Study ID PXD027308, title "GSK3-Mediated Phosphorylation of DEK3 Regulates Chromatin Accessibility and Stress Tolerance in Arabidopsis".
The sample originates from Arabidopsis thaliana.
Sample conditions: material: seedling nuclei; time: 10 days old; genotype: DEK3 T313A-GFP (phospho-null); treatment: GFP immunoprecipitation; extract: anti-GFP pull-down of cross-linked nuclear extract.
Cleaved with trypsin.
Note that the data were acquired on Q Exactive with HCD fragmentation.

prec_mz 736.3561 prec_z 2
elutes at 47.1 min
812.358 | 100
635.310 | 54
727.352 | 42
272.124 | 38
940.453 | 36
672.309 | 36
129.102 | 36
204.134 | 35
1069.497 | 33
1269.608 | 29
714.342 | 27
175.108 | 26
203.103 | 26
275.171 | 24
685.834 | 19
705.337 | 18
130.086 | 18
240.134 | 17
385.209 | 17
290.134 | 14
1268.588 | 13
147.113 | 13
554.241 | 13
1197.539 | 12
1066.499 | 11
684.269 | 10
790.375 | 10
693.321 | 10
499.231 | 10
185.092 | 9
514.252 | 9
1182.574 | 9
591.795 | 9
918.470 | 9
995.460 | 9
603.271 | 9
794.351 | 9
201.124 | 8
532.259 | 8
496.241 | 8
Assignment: TTSLEKPSEAMAGK, carrying a sodium ion in place of a proton (+21.982 Da) at an undetermined site
Match probability: 0.90
Other possibilities: n/a
Observed mass: 1470.698 Da
Fragment ions: 147.113 is y1, 204.134 is y2, 275.171 is y3, 693.321 is y7, 790.375 is y8, 918.470 is y9, 1069.497 is y10, 1182.574 is y11, 591.795 is y11^2, 1269.608 is y12, 635.310 is y12^2, 685.834 is y13^2, 203.103 is b2, 290.134 is b3, 554.241 is b5, 995.460 is b9, 1066.499 is b10, 1197.539 is b11, 1268.588 is b12, 129.102 is y1-H2O, 130.086 is y1-NH3, 185.092 is b2-H2O, 272.124 is b3-H2O, 385.209 is b4-H2O, 175.108 is a2, 727.352 is precursor-H2O^2, 201.124 is internal SL